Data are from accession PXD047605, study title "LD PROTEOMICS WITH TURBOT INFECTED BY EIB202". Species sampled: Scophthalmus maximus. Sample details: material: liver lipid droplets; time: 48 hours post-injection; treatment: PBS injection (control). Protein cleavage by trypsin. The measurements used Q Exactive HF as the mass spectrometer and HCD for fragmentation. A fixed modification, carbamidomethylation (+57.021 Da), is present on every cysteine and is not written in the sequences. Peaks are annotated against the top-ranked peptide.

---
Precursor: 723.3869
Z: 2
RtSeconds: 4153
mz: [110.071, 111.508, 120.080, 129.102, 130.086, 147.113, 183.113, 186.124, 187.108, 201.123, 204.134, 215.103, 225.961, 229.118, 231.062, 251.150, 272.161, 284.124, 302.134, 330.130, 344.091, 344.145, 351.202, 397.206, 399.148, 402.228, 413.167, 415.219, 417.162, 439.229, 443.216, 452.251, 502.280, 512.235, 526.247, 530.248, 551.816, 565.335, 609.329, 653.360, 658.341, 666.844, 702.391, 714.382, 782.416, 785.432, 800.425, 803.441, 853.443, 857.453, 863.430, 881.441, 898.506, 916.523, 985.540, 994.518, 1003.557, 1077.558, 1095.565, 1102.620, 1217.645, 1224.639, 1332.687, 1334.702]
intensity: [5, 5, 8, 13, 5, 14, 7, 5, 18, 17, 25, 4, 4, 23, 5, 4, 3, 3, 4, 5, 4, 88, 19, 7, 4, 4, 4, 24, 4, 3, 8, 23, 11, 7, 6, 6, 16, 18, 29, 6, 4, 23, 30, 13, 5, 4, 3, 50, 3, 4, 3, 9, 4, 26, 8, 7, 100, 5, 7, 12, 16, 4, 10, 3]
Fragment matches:
110.071: immonium H
120.080: immonium F
129.102: y1-18
130.086: y1-17
147.113: y1
186.124: y2-18
187.108: y2-17
201.123: a2
204.134: y2
215.103: int(DV)
229.118: b2
231.062: int(DD)
251.150: int(HL)
284.124: int(DVS-18)
302.134: int(DVS)
330.130: int(DDV)
344.145: b3
351.202: y3
402.228: y7^2
415.219: a4
417.162: int(DDVS)
439.229: int(SLTH)
443.216: b4
452.251: y4
502.280: y9^2
512.235: b5-18
530.248: b5
551.816: y10^2
565.335: y5
609.329: y11^2
666.844: y12^2
702.391: y6
714.382: precursor-18^2
785.432: y7-18
803.441: y7
853.443: a8
863.430: b8-18
881.441: b8
898.506: y8-18
916.523: y8
985.540: y9-18
994.518: b9
1003.557: y9
1077.558: b10-18
1095.565: b10
1102.620: y10
1217.645: y11
1224.639: b11-18
1332.687: y12
Best candidate: LDDVSLTHLTFGK
Conf.: 0.99
Alternative assignments: -
Mass error: +2.1 ppm; Intensity explained: 92%; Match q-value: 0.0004; Precursor neutral mass: 1444.759 Da; Specificity: one end was not made by the enzyme